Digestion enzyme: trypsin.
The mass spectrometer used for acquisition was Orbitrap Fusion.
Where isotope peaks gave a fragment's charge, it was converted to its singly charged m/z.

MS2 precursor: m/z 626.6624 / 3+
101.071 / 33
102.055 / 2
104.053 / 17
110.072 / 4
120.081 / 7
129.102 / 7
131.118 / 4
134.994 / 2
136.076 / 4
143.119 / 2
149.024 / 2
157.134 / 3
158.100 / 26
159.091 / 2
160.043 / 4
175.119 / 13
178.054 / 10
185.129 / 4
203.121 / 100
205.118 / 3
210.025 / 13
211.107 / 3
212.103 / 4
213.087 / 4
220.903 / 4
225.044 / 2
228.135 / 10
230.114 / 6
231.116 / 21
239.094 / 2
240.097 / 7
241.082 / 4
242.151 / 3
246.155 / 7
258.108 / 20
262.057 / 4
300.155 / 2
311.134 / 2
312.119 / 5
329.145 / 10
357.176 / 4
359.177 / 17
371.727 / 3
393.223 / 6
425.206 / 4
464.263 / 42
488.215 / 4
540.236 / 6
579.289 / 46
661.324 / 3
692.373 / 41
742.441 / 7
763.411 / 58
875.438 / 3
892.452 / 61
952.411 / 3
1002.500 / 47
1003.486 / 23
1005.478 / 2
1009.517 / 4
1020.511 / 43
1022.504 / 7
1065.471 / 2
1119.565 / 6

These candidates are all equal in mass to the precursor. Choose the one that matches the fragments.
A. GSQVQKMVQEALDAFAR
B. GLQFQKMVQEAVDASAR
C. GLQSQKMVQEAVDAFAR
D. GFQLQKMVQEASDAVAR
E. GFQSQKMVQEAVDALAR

A - GSQVQKMVQEALDAFAR. Matched ions (b and y): 9 for A, 2 for B, 5 for C, 2 for D and 2 for E.

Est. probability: 90%
Annotation: 101.071 -> imm Q, 102.055 -> imm E, 104.053 -> imm M, 120.081 -> imm F, 157.134 -> int. AL-CO, 175.119 -> y1, 185.129 -> int. AL, 203.121 -> int. MV-CO, 228.135 -> int. QV, 230.114 -> int. QE-CO, 231.116 -> int. MV, 240.097 -> int. QE-H2O, 246.155 -> y2, 258.108 -> int. QE, 300.155 -> int. ALD, 311.134 -> int. QEA-H2O, 329.145 -> int. QEA, 357.176 -> int. VQE, 359.177 -> int. MVQ, 393.223 -> y3, 464.263 -> y4, 488.215 -> int. MVQE, 579.289 -> y5, 692.373 -> y6, 763.411 -> y7, 892.452 -> y8, 1002.500 -> y9-H2O, 1003.486 -> y9-NH3, 1020.511 -> y9